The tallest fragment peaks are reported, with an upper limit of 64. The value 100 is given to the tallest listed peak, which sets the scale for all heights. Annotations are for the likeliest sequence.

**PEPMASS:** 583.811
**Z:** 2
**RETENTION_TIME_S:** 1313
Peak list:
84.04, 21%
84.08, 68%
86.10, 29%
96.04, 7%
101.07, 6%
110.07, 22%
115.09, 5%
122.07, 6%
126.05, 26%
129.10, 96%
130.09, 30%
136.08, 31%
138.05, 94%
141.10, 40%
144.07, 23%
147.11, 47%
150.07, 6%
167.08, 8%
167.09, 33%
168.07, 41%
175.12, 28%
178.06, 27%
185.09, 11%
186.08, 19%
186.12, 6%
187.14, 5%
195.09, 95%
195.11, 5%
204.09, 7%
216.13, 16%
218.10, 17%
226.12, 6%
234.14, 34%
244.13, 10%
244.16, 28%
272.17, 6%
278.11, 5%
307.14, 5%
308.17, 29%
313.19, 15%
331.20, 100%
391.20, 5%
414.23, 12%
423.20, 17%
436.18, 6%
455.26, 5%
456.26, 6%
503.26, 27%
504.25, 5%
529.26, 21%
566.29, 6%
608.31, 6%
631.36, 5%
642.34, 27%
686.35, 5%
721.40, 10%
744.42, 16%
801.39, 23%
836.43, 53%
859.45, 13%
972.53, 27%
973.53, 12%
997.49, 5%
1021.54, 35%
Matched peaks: 147.11 (y1 +K), 234.14 (y2 +S), 331.20 (y3 +P), 744.42 (y6 +K(+57.02)LD), 859.45 (y7 +D), 972.53 (y8 +L), 195.09 (b2 +GH), 308.17 (b3 +L), 423.20 (b4 +D), 608.31 (b5 +K(+57.02)), 721.40 (b6 +L), 836.43 (b7 +D), 129.10 (y1-H2O), 130.09 (y1-NH3), 216.13 (y2-H2O), 313.19 (y3-H2O), 167.09 (a2), 167.08 (internal PS-H2O), 185.09 (internal PS), 414.23 (internal LDK(+57.02)), 529.26 (internal DK(+57.02)LD), 84.08 (immonium K-NH3), 86.10 (immonium L/I), 110.07 (immonium H)
Best match: GHLDK(+57.02)LDPSK, fairly confident
PTMs: carbamidomethylation on K5; Molecular formula: C50H83N15O17; Calculated mass: 1165.6091 Da; Bond coverage: 8 of 9; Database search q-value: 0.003; Residues whose order the peaks leave open: G1-H2

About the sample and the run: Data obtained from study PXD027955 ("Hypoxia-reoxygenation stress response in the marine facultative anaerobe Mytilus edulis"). The specimen is from Mytilus edulis. Sample details: material: digestive gland mitochondria; extract: phosphoprotein enrichment; treatment: hypoxia-reoxygenation (10 min anoxia, 15 min reoxygenation). enzyme=trypsin. Measurements were performed with Q Exactive as the instrument.